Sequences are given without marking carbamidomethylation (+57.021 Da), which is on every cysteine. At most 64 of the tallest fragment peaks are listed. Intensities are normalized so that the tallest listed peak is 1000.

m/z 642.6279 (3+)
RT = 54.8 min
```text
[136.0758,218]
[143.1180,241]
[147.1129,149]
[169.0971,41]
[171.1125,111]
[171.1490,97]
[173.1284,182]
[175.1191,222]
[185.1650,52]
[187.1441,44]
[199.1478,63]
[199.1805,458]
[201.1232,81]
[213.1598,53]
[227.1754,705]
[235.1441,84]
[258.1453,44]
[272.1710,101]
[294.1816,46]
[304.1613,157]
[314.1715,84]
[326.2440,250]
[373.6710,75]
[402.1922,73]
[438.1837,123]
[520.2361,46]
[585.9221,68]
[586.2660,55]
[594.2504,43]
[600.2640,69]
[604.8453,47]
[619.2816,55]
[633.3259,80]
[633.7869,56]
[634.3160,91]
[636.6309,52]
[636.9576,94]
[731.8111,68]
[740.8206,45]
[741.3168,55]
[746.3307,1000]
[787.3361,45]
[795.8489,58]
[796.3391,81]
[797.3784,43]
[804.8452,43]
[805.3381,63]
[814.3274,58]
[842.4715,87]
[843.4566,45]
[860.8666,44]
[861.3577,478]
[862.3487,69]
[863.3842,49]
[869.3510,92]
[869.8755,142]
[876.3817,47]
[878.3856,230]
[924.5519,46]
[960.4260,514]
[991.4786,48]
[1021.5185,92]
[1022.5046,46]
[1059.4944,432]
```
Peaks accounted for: 143.1180: a(2), 878.3856: y(13)(2+), 136.0758: immonium Y, 147.1129: y(1), 869.8755: y(13)-NH3(2+), 171.1125: b(2), 636.9576: prec-NH3(3+), 796.3391: y(12)-NH3(2+), 585.9221: y(13)(3+), 731.8111: y(11)-H2O(2+), 795.8489: y(12)-H2O(2+), 741.3168: y(11)(2+) isotope, 740.8206: y(11)(2+), 804.8452: y(12)(2+)
Candidate: AVFQYIDENQDRYVK and a calcium ion in place of two protons (+37.947 Da), position not fixed by the fragments
Est. probability: 0.30
Other contenders: something unlisted - 0.70
Observed mass: 1924.862 Da

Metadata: Sample organism: Mus musculus. Recorded for this sample: strain: C57BL/6; material: jejunum enterocytes. For digestion, trypsin was used. Fragmentation technique: HCD.